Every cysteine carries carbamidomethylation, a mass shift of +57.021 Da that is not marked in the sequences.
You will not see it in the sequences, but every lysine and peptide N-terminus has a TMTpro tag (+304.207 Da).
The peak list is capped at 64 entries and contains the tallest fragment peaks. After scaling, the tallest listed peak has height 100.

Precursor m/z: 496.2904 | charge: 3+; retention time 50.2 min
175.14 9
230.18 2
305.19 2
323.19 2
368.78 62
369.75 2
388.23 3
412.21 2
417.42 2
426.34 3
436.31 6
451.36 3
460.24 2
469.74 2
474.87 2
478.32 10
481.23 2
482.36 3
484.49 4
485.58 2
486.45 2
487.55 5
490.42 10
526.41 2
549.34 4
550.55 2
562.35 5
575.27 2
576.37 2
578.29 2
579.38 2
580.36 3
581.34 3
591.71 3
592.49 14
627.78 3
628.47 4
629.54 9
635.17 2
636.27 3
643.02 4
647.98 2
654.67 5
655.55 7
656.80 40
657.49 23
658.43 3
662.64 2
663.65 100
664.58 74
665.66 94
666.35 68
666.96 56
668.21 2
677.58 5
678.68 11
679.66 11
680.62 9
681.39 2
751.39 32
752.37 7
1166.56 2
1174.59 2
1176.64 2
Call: MLSDKER (secure)
Chemical formula: C51[13C]14H113N13[15N]4O19S; Precursor mass error: +1.6 ppm; Matched intensity: 25%; Bonds covered: 6 of 6; Observed mass: 1485.849 Da
Annotation:
y(3)++ 368.78
b(6)++ 656.80
b(4) 751.39
b(5)++ 592.49
prec-H2O+++ 490.42
y(1) 175.14
b(4) M+1 752.37
b(1) 436.31
b(2) 549.34
b(3) 636.27
y(4)++ 426.34
y(5)++ 469.74
y(4)-H2O++ 417.42

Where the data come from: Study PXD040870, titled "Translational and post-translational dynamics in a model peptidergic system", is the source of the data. Source organism: Rattus norvegicus. The sample: strain: Sprague Dawley; material: supraoptic nucleus (neuronal cell bodies); group: treatments mixed within TMT plex: control and 48 h water deprivation; fraction: 12. The peptides result from digestion with trypsin. The mass spectrometer used was Orbitrap Fusion Lumos, with CID as the fragmentation method. Expect fragment mass errors of up to 0.5 m/z.